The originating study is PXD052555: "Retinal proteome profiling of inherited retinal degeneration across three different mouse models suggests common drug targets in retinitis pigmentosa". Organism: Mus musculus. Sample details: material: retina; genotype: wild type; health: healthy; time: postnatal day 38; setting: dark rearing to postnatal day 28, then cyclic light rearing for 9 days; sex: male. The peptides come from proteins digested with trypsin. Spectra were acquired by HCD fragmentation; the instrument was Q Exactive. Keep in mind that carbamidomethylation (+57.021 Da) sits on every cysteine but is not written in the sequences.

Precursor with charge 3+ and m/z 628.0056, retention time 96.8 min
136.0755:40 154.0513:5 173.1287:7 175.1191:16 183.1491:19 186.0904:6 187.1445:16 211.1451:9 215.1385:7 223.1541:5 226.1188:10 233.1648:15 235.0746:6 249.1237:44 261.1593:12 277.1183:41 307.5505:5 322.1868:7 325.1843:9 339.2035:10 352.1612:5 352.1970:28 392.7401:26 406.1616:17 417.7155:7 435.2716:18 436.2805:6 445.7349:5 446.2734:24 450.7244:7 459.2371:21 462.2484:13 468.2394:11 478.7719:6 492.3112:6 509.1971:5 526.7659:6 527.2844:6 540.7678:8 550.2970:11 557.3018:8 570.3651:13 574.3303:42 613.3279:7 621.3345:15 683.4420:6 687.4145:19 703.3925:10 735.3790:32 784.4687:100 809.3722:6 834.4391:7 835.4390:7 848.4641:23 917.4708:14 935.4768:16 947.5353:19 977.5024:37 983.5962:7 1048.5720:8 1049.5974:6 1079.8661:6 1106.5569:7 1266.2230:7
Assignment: PQVHIQMTYPLQGLTR 0.99
Elemental formula: C84H136N24O23S
Theoretical neutral mass: 1880.9931 Da
Backbone bonds with an ion: 11 of 15
Source protein: Cell adhesion molecule 1 (Cadm1, Q8R5M8)
Organism: Mus musculus
Observed mass: 1880.995 Da
Order taken from the database: P1-Q2, I5-Q6, G13-T15
Peak annotations: 175.1191 is y1, 446.2734 is y4, 574.3303 is y5, 687.4145 is y6, 784.4687 is y7, 392.7401 is y7++, 947.5353 is y8, 1048.5720 is y9, 226.1188 is b2, 325.1843 is b3, 462.2484 is b4, 703.3925 is b6, 352.1970 is b6++, 834.4391 is b7, 417.7155 is b7++, 935.4768 is b8, 468.2394 is b8++, 557.3018 is y5-NH3, 917.4708 is b8-H2O, 459.2371 is b8-H2O++, 540.7678 is b9-H2O++, 183.1491 is int(PL-CO), 187.1445 is int(LT-CO), 211.1451 is int(PL), 215.1385 is int(LT), 339.2035 is int(PLQ), 136.0755 is Imm-Y, 835.4390 is b7 iso1